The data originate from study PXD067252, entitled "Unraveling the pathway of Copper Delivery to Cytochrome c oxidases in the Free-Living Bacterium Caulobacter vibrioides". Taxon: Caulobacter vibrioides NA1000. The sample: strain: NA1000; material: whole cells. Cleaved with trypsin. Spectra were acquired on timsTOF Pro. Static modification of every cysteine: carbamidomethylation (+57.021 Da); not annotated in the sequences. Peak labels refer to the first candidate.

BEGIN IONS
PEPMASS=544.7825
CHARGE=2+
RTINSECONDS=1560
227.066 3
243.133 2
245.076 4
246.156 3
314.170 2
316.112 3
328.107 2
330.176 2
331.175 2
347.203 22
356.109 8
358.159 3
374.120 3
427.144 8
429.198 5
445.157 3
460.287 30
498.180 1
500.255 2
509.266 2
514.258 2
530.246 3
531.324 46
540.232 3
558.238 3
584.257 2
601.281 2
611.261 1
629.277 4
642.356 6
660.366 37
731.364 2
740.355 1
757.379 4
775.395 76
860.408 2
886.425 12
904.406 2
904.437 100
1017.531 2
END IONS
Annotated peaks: [(904.437, "y8"), (775.395, "y7"), (531.324, "y5"), (660.366, "y6"), (460.287, "y4"), (347.203, "y3"), (886.425, "y8-H2O"), (356.109, "int. EDE-H2O"), (642.356, "y6-H2O"), (429.198, "b4"), (757.379, "y7-H2O"), (629.277, "b6"), (245.076, "int. ED"), (530.246, "a5"), (227.066, "int. ED-H2O"), (558.238, "b5"), (445.157, "int. EDEA"), (358.159, "int. LED"), (374.120, "int. EDE"), (246.156, "y2"), (540.232, "b5-H2O"), (316.112, "int. DEA"), (243.133, "int. LE"), (601.281, "a6"), (314.170, "b3"), (330.176, "y3-NH3"), (509.266, "y9²⁺"), (500.255, "y9-H2O²⁺"), (611.261, "b6-H2O")]
Proposed peptides:
  ALEDEALTAR, probability 99%
PTMs: none | Cleavages seen: 8 of 9 | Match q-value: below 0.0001 | From protein: Adenine deaminase (CCNA_03284, B8H3Z4) | Location: 232-241 | Organism: Caulobacter vibrioides | Neutral mass: 1087.550 Da